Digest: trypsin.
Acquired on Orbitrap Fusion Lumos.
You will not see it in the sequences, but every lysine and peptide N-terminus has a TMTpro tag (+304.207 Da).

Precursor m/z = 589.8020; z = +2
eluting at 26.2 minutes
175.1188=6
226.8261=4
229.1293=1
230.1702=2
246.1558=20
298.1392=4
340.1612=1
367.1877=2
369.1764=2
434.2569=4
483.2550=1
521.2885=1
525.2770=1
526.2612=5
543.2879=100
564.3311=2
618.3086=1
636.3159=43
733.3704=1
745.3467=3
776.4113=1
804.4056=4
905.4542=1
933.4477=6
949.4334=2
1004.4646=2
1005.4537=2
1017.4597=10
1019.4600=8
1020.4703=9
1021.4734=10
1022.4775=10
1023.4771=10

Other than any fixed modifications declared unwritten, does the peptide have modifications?
None to report.

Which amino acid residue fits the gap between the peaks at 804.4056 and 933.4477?
The peaks are 129.0421 apart, matching glutamate (E) with residue mass 129.0426.

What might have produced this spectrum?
{"ESDPAEAR": "99%"}

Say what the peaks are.
175.1188 is y1 | 229.1293 is y2-NH3 | 246.1558 is y2 | 298.1392 is int. PAE | 369.1764 is int. PAEA | 434.2569 is b1 | 521.2885 is b2 | 525.2770 is y5-H2O | 526.2612 is y5-NH3 | 543.2879 is y5 | 618.3086 is b3-H2O | 636.3159 is b3 | 733.3704 is b4 | 745.3467 is y7 | 776.4113 is a5 | 804.4056 is b5 | 905.4542 is a6 | 933.4477 is b6

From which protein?
DNA topoisomerase (ATP-hydrolyzing) (top6A, Q6MJB7), residues 313 to 320.

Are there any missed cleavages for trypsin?
There are none.

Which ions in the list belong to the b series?
b1, b2, b3, b4, b5 and b6.